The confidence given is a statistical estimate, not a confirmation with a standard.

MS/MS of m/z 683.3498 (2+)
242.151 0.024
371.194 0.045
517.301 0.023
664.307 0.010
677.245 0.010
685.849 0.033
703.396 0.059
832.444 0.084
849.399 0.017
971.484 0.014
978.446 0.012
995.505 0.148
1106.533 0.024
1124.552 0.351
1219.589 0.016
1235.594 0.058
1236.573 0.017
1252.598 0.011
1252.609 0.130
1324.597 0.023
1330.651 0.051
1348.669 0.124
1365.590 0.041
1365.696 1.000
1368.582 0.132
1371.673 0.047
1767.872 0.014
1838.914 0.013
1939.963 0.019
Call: IQEYEK[Carboxymethyl]QLEK [0.75]
Precursor neutral mass: 1364.685 Da
Fragment annotation: {"b2": 242.151, "b3": 371.194, "y4": 517.301, "y5": 703.396, "y6": 832.444, "b6": 849.399, "y7": 995.505, "y8-H2O": 1106.533, "y8": 1124.552, "b9": 1219.589, "y9-NH3": 1235.594, "y9": 1252.609, "precursor": 1365.696}

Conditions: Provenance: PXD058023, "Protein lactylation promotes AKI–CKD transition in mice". The sample derives from Mus musculus. Kidney tissue ground in liquid nitrogen and lysed in 8 M urea with deacetylase inhibitors (NAM, TSA). Proteins reduced with DTT, alkylated with iodoacetamide and digested with trypsin. Lactyl-lysine peptides enriched, analysed by LC-MS/MS on a timsTOF Pro. Recorded for this sample: material: kidney. The sample was digested using trypsin. Acquired on timsTOF Pro. Peaks come from MaxQuant's processed lists, in which most multiply charged fragments are given as 1+.